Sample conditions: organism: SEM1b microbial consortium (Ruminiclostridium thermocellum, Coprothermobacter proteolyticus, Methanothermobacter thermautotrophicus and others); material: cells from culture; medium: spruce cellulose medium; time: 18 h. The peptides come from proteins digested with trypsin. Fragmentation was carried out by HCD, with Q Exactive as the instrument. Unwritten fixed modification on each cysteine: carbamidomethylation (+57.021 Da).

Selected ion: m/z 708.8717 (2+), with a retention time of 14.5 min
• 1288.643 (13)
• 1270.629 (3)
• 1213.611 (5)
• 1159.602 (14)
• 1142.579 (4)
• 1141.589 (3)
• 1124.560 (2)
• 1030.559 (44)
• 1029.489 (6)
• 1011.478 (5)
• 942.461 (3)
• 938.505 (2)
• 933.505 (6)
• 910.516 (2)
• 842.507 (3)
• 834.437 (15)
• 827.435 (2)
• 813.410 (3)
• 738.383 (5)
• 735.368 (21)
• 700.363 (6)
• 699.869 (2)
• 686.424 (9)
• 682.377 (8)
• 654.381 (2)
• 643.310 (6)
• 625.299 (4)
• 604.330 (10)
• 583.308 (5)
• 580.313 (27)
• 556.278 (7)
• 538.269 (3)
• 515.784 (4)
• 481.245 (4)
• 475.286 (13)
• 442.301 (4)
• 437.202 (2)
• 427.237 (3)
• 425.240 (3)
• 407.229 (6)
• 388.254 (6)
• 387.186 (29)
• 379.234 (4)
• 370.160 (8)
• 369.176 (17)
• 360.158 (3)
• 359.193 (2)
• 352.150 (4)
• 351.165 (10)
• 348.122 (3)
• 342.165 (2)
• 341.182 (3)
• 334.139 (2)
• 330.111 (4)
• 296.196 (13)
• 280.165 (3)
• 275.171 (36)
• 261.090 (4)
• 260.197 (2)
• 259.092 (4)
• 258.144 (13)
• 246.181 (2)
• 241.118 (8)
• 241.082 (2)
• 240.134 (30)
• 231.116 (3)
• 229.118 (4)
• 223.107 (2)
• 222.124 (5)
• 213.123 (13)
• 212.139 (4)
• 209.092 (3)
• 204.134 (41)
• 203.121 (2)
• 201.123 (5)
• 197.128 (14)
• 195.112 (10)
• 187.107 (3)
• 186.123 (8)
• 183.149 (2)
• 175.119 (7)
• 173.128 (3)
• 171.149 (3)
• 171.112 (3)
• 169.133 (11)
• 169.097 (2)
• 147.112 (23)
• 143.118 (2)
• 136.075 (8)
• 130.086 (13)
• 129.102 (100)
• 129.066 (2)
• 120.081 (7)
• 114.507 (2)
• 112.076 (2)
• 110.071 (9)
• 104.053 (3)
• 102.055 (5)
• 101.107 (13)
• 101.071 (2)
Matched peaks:
- y1-H2O, 129.10
- y10, 1030.56
- y2, 204.13
- y3, 275.17
- b2-H2O, 240.13
- b3, 387.19
- y1, 147.11
- y7, 735.37
- b3-H2O, 369.18
- y8, 834.44
- y11, 1159.60
- internal PV, 197.13
- y1-NH3, 130.09
- y12, 1288.64
- b2, 258.14
- a1, 101.11
- y5, 475.29
- internal PVV, 296.20
- internal PV-CO, 169.13
- y6, 604.33
- y2-H2O, 186.12
- b3-NH3, 370.16
- b2-NH3, 241.12
- b6, 682.38
- internal PVVME, 556.28
- internal PVVMES, 643.31
- b9, 1029.49
- y4, 388.25
- y9, 933.51
- p-NH3 2+, 700.36
- b9-H2O, 1011.48
- b11, 1213.61
- b5, 583.31
- Imm-E, 102.06
- internal SI, 201.12
- internal ME, 261.09
- y10 2+, 515.78
- internal MES-H2O, 330.11
- b10, 1142.58
- internal EE, 259.09
- Imm-M, 104.05
- b7, 813.41
- b8, 942.46
- internal SI-CO, 173.13
- internal VME, 360.16
- b12, 1270.63
- internal PVVM, 427.24
- internal VM, 231.12
- y2-NH3, 187.11
- y11-H2O, 1141.59
- internal MES, 348.12
- internal EPVV, 425.24
- p-H2O 2+, 699.87
- a6, 654.38
- internal AG, 129.07
- a3, 359.19
- internal EE-H2O, 241.08
- b10-H2O, 1124.56
- internal VM-CO, 203.12
- internal AG-CO, 101.07
Suggested sequence: KEEPVVMESIAGK
Assignment confidence: near certain, 99%
Competing matches: nothing close
PTMs: none | Precursor mass error: -2.9 ppm | From protein: AAA domain-containing protein (Cthe_3191, A3DKA7) | Location: 117-129 | Organism: Acetivibrio thermocellus | Precursor neutral mass: 1415.729 Da